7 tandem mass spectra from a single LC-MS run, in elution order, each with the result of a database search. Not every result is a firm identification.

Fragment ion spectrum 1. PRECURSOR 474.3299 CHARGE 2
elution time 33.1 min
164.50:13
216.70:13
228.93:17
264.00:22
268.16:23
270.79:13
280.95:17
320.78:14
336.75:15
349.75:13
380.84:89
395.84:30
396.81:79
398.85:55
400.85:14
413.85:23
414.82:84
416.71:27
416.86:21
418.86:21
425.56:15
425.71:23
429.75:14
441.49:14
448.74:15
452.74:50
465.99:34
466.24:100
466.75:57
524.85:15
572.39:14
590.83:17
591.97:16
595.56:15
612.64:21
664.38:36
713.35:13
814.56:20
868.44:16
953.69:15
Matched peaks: none made
Ranked matches: unassigned
Neutral mass: 946.645 Da

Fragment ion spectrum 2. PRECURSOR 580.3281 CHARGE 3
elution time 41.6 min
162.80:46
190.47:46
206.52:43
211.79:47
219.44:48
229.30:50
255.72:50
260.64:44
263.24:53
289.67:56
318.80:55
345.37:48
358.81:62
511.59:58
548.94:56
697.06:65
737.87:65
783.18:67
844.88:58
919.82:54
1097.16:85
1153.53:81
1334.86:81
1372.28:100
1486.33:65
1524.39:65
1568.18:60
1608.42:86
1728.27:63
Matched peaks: none made
Ranked matches: unidentified
Neutral mass: 1737.962 Da

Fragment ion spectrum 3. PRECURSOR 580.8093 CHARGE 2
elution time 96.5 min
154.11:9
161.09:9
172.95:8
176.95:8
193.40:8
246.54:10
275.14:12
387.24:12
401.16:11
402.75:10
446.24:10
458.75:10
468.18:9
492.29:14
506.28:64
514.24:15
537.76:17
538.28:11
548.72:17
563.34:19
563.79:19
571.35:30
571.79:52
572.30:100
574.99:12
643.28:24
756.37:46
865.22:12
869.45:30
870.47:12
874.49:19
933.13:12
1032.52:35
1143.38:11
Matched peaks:
- b2-NH3+, 275.14
- b3-H2O+, 387.24
- y3+, 401.16
- b8++, 506.28
- y4+, 514.24
- parent-NH3++, 572.30
- y5+, 643.28
- y6+, 756.37
- y7+, 869.45
- b7+, 874.49
- y8+, 1032.52
Ranked matches:
#1 KYIIELNHM, 99%
Neutral mass: 1159.604 Da

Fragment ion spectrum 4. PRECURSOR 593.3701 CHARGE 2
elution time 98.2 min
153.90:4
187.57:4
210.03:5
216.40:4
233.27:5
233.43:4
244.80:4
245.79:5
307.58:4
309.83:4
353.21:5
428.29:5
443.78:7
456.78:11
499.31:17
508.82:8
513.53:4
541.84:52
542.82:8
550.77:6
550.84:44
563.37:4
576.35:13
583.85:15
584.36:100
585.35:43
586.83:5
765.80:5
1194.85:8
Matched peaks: none made
Ranked matches: unknown
Neutral mass: 1184.726 Da

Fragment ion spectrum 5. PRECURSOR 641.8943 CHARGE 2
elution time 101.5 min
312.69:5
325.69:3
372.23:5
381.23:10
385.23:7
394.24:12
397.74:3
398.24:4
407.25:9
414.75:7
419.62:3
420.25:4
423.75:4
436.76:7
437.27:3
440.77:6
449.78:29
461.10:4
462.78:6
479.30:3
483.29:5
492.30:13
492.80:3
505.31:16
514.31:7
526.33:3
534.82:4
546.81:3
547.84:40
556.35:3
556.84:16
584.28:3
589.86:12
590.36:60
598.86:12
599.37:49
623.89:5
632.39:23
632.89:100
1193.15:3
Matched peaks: none made
Ranked matches: no confident match
Neutral mass: 1281.774 Da

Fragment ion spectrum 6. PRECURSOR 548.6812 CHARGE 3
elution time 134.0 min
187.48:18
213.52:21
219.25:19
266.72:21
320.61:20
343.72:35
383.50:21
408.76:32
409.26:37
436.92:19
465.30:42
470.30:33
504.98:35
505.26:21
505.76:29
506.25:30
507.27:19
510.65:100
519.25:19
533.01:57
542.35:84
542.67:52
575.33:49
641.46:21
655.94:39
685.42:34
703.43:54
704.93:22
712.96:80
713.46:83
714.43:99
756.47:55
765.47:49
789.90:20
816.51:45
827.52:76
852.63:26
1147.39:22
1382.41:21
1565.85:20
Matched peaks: none made
Ranked matches: no reliable match
Neutral mass: 1643.022 Da

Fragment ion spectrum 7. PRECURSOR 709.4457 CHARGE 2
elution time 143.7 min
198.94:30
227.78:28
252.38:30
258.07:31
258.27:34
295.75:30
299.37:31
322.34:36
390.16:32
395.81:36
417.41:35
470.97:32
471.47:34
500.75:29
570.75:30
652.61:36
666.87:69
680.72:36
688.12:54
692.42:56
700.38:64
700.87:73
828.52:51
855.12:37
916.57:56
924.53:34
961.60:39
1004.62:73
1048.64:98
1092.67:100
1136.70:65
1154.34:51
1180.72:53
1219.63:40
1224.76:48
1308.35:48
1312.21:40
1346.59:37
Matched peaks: none made
Ranked matches: no reliable match
Neutral mass: 1416.877 Da

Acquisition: The sample was prepared from Homo sapiens. Sample details: material: peripheral blood mononuclear cells; clinical group: acute myeloid leukemia; extract: HLA-bound peptides (immunoprecipitation). Enzyme: none (no digestion step). The technique used to fragment the peptides was CID.